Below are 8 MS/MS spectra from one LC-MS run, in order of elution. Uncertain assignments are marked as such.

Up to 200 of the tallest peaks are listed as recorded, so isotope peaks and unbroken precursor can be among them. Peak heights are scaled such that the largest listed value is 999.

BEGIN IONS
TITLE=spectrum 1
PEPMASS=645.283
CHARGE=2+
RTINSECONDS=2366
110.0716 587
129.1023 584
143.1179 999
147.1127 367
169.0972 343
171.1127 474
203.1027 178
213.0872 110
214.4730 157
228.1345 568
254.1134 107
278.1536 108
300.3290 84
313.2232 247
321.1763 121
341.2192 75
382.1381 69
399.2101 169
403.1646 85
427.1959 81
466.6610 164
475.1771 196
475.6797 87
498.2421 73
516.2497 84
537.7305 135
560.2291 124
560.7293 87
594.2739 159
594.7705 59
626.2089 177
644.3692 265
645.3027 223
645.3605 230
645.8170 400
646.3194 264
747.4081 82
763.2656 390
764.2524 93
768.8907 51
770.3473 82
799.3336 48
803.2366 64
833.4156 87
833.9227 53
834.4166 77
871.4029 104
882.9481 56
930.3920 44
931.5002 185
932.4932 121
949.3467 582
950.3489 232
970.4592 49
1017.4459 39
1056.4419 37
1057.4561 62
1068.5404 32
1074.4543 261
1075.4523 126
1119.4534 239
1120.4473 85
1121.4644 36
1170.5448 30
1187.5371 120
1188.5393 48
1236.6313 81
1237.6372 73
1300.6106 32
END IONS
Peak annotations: 147.1127 y1; 626.2089 y6; 763.2656 y7; 382.1381 y7 2+; 949.3467 y8; 475.1771 y8 2+; 1119.4534 y10; 560.2291 y10 2+; 171.1127 b2; 228.1345 b3; 341.2192 b4; 129.1023 y1-H2O; 466.6610 y8-NH3 2+; 143.1179 a2; 313.2232 a4; 110.0716 imm. H; 475.6797 y8 2+ isotope; 560.7293 y10 2+ isotope; 950.3489 y8 isotope; 1120.4473 y10 isotope
Sequence: AVGIWHCGS[Dehydrated]CM[Oxidation]K, good, 85%
Explained intensity: 53% | Source protein: Large ribosomal subunit protein eL43 (Rpl37a, P61514) | Neutral mass: 1288.551 Da

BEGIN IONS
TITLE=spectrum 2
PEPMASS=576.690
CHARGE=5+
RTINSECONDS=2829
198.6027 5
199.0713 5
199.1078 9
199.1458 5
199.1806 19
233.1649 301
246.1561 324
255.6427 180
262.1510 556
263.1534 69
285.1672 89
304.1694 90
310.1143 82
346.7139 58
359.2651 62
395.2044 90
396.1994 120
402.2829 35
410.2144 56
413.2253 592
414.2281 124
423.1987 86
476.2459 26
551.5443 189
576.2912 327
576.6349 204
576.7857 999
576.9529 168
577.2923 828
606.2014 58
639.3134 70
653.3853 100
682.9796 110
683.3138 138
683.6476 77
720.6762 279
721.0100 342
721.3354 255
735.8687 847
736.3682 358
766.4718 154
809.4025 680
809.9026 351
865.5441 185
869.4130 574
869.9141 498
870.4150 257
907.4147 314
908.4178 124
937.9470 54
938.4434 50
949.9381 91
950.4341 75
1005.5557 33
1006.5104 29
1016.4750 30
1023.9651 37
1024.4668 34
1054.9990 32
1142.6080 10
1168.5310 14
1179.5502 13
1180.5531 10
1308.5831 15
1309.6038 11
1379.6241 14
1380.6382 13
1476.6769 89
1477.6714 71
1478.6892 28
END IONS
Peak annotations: 262.1510 y2; 476.2459 y4; 639.3134 y12 2+; 869.4130 y16 2+; 937.9470 y17 2+; 1023.9651 y19 2+; 682.9796 y19 3+; 720.6762 y20 3+; 285.1672 b2; 413.2253 b3; 255.6427 b4 2+; 304.1694 b5 2+; 1005.5557 b9; 1142.6080 b10; 396.1994 b3-NH3; 198.6027 b3-NH3 2+; 310.1143 internal GDH; 423.1987 internal LGDH; 263.1534 y2 isotope; 414.2281 b3 isotope; 683.3138 y19 3+ isotope; 683.6476 y19 3+ 2nd isotope; 721.0100 y20 3+ isotope; 869.9141 y16 2+ isotope; 870.4150 y16 2+ 2nd isotope; 938.4434 y17 2+ isotope; 1024.4668 y19 2+ isotope
Sequence: QRQPPLLGDHPAEYGEGR[Methyl]GFPSVDSR, speculative, 30%; alternatively QRQPPLLGDHPAEYGE[Methyl]GRGFPSVDSR, speculative, 5%
Neutral mass: 2878.414 Da

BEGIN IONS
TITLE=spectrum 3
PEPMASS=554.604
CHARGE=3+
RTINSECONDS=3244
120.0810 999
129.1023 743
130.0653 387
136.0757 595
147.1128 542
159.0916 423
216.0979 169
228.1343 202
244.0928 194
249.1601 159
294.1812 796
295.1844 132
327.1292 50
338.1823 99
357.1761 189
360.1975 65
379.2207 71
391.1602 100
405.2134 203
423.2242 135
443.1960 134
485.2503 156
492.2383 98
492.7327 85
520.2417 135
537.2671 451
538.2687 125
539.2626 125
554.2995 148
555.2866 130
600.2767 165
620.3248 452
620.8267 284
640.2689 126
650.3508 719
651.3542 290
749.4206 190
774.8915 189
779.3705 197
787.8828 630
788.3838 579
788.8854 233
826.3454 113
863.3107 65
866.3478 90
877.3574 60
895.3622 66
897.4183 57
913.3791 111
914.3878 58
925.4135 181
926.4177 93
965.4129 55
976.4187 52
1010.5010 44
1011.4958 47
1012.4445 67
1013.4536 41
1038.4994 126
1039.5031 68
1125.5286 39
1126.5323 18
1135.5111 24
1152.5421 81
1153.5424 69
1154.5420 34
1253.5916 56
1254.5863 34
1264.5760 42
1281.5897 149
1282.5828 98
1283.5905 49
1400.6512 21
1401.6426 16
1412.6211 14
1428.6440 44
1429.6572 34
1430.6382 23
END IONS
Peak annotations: 147.1128 y1; 294.1812 y2; 423.2242 y3; 537.2671 y4; 650.3508 y5; 749.4206 y6; 787.8828 y12 2+; 216.0979 b2; 327.1292 b3; 913.3791 b7; 1012.4445 b8; 1125.5286 b9; 129.1023 y1-H2O; 405.2134 y3-H2O; 520.2417 y4-NH3; 779.3705 y12-NH3 2+; 895.3622 b7-H2O; 228.1343 internal LN; 244.0928 internal NE; 357.1761 internal LNE; 391.1602 internal NEF; 120.0810 imm. F; 159.0916 imm. W; 295.1844 y2 isotope; 538.2687 y4 isotope; 651.3542 y5 isotope; 788.3838 y12 2+ isotope; 788.8854 y12 2+ 2nd isotope; 914.3878 b7 isotope; 1013.4536 b8 isotope; 1126.5323 b9 isotope
Sequence: SQQ[Ammonia-loss]ERDWVLNEFK, fair, 70%
Neutral mass: 1660.790 Da

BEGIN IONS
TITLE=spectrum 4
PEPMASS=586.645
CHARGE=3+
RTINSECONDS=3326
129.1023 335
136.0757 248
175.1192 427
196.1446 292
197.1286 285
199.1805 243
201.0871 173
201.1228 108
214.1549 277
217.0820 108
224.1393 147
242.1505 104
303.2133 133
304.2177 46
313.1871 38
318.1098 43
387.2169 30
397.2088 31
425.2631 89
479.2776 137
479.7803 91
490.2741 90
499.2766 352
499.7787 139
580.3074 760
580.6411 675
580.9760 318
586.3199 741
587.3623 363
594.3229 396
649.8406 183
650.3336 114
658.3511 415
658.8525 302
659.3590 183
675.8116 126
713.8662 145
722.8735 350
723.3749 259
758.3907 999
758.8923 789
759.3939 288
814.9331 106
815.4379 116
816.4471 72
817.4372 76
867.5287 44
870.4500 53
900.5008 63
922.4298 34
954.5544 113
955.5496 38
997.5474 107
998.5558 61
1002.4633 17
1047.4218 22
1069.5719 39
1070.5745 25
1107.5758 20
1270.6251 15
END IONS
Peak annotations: 175.1192 y1; 387.2169 y6 2+; 479.2776 y8 2+; 594.3229 y10 2+; 658.3511 y11 2+; 722.8735 y12 2+; 758.3907 y13 2+; 814.9331 y14 2+; 242.1505 b2; 313.1871 b3; 1069.5719 y9-NH3; 649.8406 y11-NH3 2+; 713.8662 y12-H2O 2+; 224.1393 b2-H2O; 214.1549 a2; 580.3074 precursor-H2O 3+; 201.0871 internal AE; 479.7803 y8 2+ isotope; 580.6411 precursor-H2O 3+ isotope; 580.9760 precursor-H2O 3+ 2nd isotope; 658.8525 y11 2+ isotope; 659.3590 y11 2+ 2nd isotope; 723.3749 y12 2+ isotope; 758.8923 y13 2+ isotope; 759.3939 y13 2+ 2nd isotope; 815.4379 y14 2+ isotope; 1070.5745 y9-NH3 isotope
Sequence: QLAEQTEALAREIER as its M+1 isotope, firm, 99%
Explained intensity: 63% | Source protein: E3 ubiquitin-protein ligase TRIM35 (Trim35, Q8C006) | Neutral mass: 1756.913 Da (M+1 peak)

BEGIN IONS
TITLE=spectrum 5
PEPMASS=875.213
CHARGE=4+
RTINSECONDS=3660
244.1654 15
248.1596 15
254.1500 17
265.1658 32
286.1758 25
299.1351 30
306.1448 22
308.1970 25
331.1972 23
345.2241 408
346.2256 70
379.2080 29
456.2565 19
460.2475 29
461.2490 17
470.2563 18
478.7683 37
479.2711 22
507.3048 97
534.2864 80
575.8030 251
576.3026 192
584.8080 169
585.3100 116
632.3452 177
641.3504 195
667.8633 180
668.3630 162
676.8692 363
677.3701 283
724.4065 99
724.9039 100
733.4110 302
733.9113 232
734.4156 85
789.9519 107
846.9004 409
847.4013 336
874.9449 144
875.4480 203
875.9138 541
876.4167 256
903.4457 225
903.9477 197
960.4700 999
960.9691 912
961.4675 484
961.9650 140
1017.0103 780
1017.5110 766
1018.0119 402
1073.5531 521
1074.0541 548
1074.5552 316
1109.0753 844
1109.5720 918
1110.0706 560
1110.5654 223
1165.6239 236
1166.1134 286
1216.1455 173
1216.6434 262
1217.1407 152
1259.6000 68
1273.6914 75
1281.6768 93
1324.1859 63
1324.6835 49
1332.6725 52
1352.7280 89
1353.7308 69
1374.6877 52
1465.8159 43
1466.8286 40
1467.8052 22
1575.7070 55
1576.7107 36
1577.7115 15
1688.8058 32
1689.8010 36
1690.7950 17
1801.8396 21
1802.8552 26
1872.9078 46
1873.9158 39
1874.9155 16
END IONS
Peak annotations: none
Sequence: none found
Neutral mass: 3496.823 Da

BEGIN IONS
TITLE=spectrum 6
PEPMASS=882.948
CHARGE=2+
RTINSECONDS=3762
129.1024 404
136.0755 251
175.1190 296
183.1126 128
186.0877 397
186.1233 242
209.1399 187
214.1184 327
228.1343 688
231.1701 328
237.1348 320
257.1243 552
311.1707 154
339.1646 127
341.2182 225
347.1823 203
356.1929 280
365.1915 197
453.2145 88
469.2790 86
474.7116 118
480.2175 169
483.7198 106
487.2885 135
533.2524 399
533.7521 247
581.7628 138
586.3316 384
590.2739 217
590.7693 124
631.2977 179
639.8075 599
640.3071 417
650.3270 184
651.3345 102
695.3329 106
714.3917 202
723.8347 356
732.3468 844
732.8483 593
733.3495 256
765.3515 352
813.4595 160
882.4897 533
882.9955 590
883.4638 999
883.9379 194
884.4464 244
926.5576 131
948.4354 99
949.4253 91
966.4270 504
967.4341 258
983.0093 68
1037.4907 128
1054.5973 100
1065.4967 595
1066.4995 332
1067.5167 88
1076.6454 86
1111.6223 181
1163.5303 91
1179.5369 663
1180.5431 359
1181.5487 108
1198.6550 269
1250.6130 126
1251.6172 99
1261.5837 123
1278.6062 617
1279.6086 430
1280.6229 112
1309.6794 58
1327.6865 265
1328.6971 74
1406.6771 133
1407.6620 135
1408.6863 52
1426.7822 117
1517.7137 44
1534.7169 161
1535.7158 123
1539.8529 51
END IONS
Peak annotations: 231.1701 y2; 487.2885 y5; 237.1348 b2; 365.1915 b3; 480.2175 b4; 650.3270 b6; 765.3515 b7; 966.4270 b9; 483.7198 b9 2+; 1065.4967 b10; 533.2524 b10 2+; 1179.5369 b11; 590.2739 b11 2+; 1278.6062 b12; 639.8075 b12 2+; 1406.6771 b13; 732.3468 b14 2+; 1534.7169 b15; 341.2182 y4-H2O; 347.1823 b3-H2O; 474.7116 b9-H2O 2+; 581.7628 b11-NH3 2+; 1261.5837 b12-NH3; 631.2977 b12-NH3 2+; 723.8347 b14-NH3 2+; 209.1399 a2; 1250.6130 a12; 186.0877 internal QG; 186.1233 internal NV-CO; 214.1184 internal NV; 228.1343 internal VQ; 257.1243 internal QGA; 356.1929 internal VQGA; 533.7521 b10 2+ isotope; 640.3071 b12 2+ isotope; 651.3345 b6 isotope; 732.8483 b14 2+ isotope; 733.3495 b14 2+ 2nd isotope; 967.4341 b9 isotope; 1066.4995 b10 isotope; 1180.5431 b11 isotope; 1181.5487 b11 2nd isotope; 1251.6172 a12 isotope; 1279.6086 b12 isotope; 1280.6229 b12 2nd isotope; 1535.7158 b15 isotope
Sequence: HVQN[Deamidated]GLDSNVNVQGAVL, firm, 98%
Explained intensity: 66% | Source protein: Pre-mRNA-splicing regulator WTAP (Wtap, E0CYH0) | Neutral mass: 1763.881 Da

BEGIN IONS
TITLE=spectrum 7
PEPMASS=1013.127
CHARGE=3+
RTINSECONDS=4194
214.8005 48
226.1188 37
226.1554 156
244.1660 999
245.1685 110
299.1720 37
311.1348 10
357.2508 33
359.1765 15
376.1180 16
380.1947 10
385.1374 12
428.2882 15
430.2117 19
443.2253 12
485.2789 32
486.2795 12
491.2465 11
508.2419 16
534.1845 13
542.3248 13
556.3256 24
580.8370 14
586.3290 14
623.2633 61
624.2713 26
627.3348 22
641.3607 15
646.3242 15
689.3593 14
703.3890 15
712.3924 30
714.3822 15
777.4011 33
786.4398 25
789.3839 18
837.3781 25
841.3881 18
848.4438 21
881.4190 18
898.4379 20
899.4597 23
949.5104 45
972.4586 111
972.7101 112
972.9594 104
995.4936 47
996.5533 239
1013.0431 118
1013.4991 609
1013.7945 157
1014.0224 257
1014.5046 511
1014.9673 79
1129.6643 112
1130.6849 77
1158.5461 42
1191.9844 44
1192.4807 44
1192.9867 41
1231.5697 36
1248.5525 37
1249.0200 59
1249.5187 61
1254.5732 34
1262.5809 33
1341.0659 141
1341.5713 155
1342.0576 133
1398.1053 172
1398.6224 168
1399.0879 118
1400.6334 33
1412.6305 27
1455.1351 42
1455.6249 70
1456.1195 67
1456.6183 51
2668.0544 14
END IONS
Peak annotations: none
Sequence: no peptide assigned
Neutral mass: 3036.359 Da

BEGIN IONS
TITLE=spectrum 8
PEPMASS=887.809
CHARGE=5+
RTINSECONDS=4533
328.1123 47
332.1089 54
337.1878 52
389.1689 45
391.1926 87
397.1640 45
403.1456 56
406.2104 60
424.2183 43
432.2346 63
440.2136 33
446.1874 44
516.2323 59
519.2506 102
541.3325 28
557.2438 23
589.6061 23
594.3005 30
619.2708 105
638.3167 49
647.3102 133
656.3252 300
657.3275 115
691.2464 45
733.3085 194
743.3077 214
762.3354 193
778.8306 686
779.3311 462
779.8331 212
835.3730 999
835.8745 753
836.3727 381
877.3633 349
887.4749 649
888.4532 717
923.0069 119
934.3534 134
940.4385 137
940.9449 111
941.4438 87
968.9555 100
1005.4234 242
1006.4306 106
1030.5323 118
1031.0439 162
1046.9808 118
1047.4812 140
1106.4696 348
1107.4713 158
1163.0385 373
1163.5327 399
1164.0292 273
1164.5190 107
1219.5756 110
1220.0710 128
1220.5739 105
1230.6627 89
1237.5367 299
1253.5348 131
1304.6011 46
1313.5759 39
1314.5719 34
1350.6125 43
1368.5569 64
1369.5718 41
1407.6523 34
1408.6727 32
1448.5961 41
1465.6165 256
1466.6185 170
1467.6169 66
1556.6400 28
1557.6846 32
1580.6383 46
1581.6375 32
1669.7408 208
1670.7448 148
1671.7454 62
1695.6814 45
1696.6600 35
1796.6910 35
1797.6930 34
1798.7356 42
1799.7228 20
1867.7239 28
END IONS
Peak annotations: 391.1926 y3; 519.2506 y4; 647.3102 y5; 762.3354 y6; 877.3633 y7; 1005.4234 y8; 1106.4696 y9; 1253.5348 y10; 1368.5569 y11; 1465.6165 y12; 733.3085 y12 2+; 1580.6383 y13; 1695.6814 y14; 1796.6910 y15; 1867.7239 y16; 397.1640 b3; 1313.5759 b11; 743.3077 b13 2+; 1556.6400 b14; 778.8306 b14 2+; 1669.7408 b15; 835.3730 b15 2+; 557.2438 b15 3+; 1448.5961 y12-NH3; 328.1123 internal DDP; 332.1089 internal TDD; 389.1689 internal SSVD; 403.1456 internal ATDD; 779.3311 b14 2+ isotope; 779.8331 b14 2+ 2nd isotope; 835.8745 b15 2+ isotope; 836.3727 b15 2+ 2nd isotope; 1006.4306 y8 isotope; 1107.4713 y9 isotope; 1314.5719 b11 isotope; 1369.5718 y11 isotope; 1466.6185 y12 isotope; 1467.6169 y12 2nd isotope; 1581.6375 y13 isotope; 1670.7448 b15 isotope; 1671.7454 b15 2nd isotope; 1797.6930 y15 isotope
Sequence: MHQYRAPGEQDGDALP[Oxidation]LGSSVDILATDDPDFTQDDQQDTR as its M+1 isotope, good, 90%
Explained intensity: 56% | Source protein: DNA replication licensing factor MCM3 (Mcm3, P25206) | Neutral mass: 4434.009 Da (M+1 peak)

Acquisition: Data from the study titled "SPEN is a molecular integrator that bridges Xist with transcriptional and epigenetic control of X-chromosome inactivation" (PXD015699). In terms of species, the sample is from Mus musculus. Sample details: material: nuclear extract; extract: GFP-trap immunoprecipitate. Protein digestion was performed with trypsin. Spectra from Q Exactive HF-X, fragmentation method HCD.